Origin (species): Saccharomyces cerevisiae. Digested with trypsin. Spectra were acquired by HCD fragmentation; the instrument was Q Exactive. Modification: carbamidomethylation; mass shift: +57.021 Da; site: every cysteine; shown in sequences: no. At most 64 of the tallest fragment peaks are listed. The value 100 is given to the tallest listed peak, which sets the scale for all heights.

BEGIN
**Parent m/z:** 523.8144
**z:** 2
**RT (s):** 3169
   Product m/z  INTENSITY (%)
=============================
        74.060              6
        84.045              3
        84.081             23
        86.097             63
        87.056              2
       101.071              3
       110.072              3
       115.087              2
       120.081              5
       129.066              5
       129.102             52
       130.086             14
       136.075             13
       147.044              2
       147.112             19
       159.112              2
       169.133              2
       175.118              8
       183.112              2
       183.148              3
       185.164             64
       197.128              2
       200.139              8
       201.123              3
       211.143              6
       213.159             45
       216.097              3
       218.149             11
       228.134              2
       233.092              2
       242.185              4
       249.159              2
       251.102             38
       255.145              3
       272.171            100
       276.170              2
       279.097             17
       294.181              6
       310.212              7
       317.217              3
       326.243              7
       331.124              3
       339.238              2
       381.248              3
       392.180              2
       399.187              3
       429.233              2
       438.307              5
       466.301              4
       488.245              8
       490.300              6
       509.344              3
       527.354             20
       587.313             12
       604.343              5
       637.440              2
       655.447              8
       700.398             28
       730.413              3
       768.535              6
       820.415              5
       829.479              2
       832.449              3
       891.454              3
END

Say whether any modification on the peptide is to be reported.
No, none to report.

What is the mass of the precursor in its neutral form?
First m/z − 1.00728, then × 2: 1045.614 Da.

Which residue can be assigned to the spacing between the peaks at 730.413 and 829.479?
The residue matching the gap of 99.066 is valine (V), residue mass 99.068.

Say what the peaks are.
[(147.11, "y1"), (218.15, "y2"), (317.22, "y3"), (527.35, "y5"), (655.45, "y6"), (768.54, "y7"), (466.30, "y8²⁺"), (279.10, "b2"), (392.18, "b3"), (730.41, "b6"), (829.48, "b7"), (129.10, "y1-H2O"), (130.09, "y1-NH3"), (200.14, "y2-H2O"), (201.12, "y2-NH3"), (251.10, "a2"), (310.21, "internal-PLV"), (339.24, "internal-LKP"), (381.25, "internal-PLVA"), (438.31, "internal-KPLV"), (84.08, "imm K-NH3"), (86.10, "imm L/I"), (136.08, "imm Y")]

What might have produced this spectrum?
DYLKPLVAK
Probability: 99%
Runners-up: none found

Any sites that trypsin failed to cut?
The peptide contains none.